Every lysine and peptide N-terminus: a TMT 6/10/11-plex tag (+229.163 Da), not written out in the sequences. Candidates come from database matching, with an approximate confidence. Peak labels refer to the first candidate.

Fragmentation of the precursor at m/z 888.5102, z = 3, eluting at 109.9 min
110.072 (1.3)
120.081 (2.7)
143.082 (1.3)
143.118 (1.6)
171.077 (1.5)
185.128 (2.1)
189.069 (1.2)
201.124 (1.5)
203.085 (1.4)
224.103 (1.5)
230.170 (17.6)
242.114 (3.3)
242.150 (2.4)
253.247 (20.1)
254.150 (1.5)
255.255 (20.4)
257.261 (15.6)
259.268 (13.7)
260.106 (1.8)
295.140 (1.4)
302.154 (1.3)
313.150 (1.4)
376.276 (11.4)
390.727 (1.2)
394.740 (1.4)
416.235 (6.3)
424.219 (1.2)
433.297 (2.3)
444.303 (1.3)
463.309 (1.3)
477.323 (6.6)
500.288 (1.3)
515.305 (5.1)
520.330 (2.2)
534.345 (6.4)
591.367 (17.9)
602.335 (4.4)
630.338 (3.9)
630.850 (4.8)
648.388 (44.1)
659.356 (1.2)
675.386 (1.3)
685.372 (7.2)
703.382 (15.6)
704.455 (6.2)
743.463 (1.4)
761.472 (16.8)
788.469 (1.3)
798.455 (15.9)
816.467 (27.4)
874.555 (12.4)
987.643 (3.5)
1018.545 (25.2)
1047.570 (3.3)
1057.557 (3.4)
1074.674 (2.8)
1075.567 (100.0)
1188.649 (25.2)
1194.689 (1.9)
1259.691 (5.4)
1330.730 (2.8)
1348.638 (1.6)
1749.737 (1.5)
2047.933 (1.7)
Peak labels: 376.276 y1+; 477.323 y2+; 534.345 y3+; 591.367 y4+; 648.388 y5+; 761.472 y6+; 874.555 y7+; 987.643 y8+; 1074.674 y9+; 416.235 b2+; 515.305 b3+; 602.335 b4+; 703.382 b5+; 816.467 b6+; 1018.545 b8+; 1075.567 b9+; 1188.649 b10+; 1259.691 b11+; 1330.730 b12+; 743.463 y6-H2O+; 685.372 b5-H2O+; 798.455 b6-H2O+; 1057.557 b9-H2O+; 675.386 a5+; 788.469 a6+; 1047.570 a9+; 143.082 AA internal; 185.128 IA internal; 189.069 MG internal; 201.124 SI internal; 203.085 AM internal; 242.150 GIA internal; 260.106 AMG internal; 302.154 MGI internal; 230.170 cleaved tag
Proposed sequence: ADVSTIAMGIAASTASIILGGGTK
Reliability: firm, 99%
Could also be: none found
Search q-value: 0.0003; From protein: ATP-dependent Clp protease proteolytic subunit (KIW84_024125, A0A9D4YKP0); Residues: 155-178; Neutral mass: 2662.509 Da; Order not shown by the fragments: A1-D2, A7-M8, S13-A15

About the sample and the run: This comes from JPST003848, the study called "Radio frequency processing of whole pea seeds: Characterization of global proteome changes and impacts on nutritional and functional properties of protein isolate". organism=Lathyrus oleraceus subsp. oleraceus. Conditions of this sample: material: seed protein isolate. Digestion: trypsin. The data come from Q Exactive.